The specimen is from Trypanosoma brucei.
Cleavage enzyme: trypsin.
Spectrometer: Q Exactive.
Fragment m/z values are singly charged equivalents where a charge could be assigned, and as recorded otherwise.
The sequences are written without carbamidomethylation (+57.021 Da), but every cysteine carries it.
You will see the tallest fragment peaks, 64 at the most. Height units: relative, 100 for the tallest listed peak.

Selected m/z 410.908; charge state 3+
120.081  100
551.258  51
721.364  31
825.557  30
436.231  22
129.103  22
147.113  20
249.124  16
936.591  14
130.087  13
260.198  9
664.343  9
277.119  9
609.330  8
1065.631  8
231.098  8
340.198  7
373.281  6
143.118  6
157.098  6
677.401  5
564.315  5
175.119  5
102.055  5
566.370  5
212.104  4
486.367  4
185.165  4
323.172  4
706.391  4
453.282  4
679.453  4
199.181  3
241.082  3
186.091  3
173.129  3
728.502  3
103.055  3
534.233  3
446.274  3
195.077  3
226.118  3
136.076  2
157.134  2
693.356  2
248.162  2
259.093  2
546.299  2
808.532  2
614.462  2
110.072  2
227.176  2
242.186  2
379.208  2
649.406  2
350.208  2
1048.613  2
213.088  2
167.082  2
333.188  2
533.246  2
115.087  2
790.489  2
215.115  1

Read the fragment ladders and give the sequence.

From precursor m/z 410.908 and charge 3+, the neutral mass comes to 1229.702 Da.

y series, C-terminal end first, starting from the mass of water plus a proton (19.018):
y1 147.113: +128.095 = K
y2 260.198: +113.085 = L/I
y3 373.281: +113.083 = L/I
y4 486.367: +113.086 = L/I
y5 614.462: +128.095 = K
y6 728.502: +114.040 = N
y7 825.557: +97.055 = P
MH+ minus the last y ion: 405.15 = a gap (residues unknown)

These steps get as far as [405.15]PNKLLLK, leaving the gaps open. Any L could be I.

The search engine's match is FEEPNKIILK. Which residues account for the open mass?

405.15 = FEE (calculated 405.154)
The peptide's calculated mass is 1229.702 Da.

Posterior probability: 99%
Fragment ions:
120.081	F immonium
825.557	y7
129.103	y1-H2O
147.113	y1
249.124	a2
936.591	y8-H2O
130.087	y1-NH3
260.198	y2
277.119	b2
1065.631	y9-H2O
231.098	internal-EE-CO
340.198	internal-PNK
373.281	y3
102.055	E immonium
566.370	internal-PNKII
212.104	internal-PN
486.367	y4
453.282	internal-PNKI
679.453	internal-PNKIIL
199.181	internal-II-CO
241.082	internal-EE-H2O
728.502	y6
259.093	internal-EE
808.532	y7-NH3
614.462	y5
227.176	internal-II
242.186	y2-H2O